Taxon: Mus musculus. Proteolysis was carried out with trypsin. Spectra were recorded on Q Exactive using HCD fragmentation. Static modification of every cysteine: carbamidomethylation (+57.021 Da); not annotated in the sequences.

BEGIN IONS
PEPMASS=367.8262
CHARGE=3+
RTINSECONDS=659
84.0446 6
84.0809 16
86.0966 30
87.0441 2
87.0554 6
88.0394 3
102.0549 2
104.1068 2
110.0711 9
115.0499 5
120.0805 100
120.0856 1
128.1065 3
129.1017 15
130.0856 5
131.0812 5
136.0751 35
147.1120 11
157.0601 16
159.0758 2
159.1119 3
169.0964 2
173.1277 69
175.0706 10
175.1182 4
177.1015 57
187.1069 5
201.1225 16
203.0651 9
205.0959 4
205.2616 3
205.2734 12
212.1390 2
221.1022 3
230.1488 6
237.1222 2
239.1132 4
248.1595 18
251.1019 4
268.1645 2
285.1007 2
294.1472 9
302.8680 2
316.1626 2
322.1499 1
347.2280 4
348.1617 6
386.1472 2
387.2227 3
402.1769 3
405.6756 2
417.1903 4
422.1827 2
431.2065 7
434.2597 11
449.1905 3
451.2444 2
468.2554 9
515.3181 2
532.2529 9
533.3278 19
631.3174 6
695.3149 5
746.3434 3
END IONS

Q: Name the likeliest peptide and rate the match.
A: GFSDYTHM[+15.9949]K
P(correct): 99%

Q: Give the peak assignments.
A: 84.0809 immonium K-17, 88.0394 immonium D, 110.0711 immonium H, 120.0805 immonium F, 129.1017 y(1)-18, 130.0856 y(1)-17, 136.0751 immonium Y, 147.1120 y(1), 175.0706 SD-28 internal, 177.1015 a(2), 203.0651 SD internal, 205.0959 b(2), 221.1022 TH-18 internal, 230.1488 y(2)-64, 239.1132 TH internal, 285.1007 HM[+15.9949] internal, 294.1472 y(2), 316.1626 y(5)-64^2+, 348.1617 y(5)^2+, 386.1472 THM[+15.9949] internal, 402.1769 YTH internal, 405.6756 y(6)^2+, 417.1903 y(7)-64^2+, 431.2065 y(3), 449.1905 y(7)^2+, 468.2554 y(4)-64, 532.2529 y(4), 631.3174 y(5)-64, 695.3149 y(5), 746.3434 y(6)-64

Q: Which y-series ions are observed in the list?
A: y1, y2, y3, y4, y5, y6 and y7.

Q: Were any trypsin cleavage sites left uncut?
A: No.